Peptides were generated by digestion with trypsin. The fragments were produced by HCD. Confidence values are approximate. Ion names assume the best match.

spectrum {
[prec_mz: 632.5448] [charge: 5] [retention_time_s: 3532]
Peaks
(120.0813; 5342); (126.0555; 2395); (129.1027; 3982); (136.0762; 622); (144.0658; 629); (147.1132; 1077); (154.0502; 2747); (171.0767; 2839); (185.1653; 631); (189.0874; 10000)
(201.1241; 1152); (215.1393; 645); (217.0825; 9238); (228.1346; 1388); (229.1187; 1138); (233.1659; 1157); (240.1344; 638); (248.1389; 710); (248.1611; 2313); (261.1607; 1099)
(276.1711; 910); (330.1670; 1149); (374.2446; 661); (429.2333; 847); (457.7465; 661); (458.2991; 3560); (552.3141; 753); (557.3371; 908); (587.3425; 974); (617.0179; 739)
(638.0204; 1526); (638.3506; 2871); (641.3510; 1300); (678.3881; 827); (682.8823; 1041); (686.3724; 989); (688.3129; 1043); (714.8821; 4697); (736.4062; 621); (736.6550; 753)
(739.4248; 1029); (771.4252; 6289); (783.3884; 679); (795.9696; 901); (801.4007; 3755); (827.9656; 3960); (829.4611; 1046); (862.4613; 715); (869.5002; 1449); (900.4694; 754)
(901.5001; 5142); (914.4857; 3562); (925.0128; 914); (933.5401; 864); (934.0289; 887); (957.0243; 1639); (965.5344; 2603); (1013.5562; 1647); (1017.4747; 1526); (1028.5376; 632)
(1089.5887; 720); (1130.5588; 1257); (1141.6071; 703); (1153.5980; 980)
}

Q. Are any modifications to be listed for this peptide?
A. Yes. On the peptide: oxidation on M20.

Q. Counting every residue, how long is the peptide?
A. Residue count: 26.

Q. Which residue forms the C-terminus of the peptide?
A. The residue is lysine (K).

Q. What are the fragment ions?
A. y1 (147.1132) | y2 (248.1611) | y4 (458.2991) | y5 (587.3425) | y9 (1153.5980) | y10^2 (641.3510) | y11^2 (714.8821) | y12^2 (771.4252) | y13^2 (827.9656) | y13^3 (552.3141) | y14^2 (901.5001) | y15^2 (965.5344) | b2 (217.0825) | b3 (330.1670) | b7 (801.4007) | b9 (1017.4747) | b10 (1130.5588) | y1-H2O (129.1027) | y11-CH4SO^2 (682.8823) | y12-CH4SO^2 (739.4248) | y13-CH4SO^2 (795.9696) | y14-CH4SO^2 (869.5002) | y15-NH3^2 (957.0243) | b7-H2O (783.3884) | a2 (189.0874) | int. VT (201.1241) | int. IT (215.1393) | int. VQ (228.1346) | int. ID (229.1187) | int. FL-CO (233.1659) | int. FL (261.1607) | int. FK (276.1711) | int. FLL (374.2446) | int. VTDL (429.2333) | F immonium (120.0813) | Y immonium (136.0762)

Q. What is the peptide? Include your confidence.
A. SEIDEKVTDLVQFLLFKYQM[Oxidation]KEPITK
Estimated probability: 99%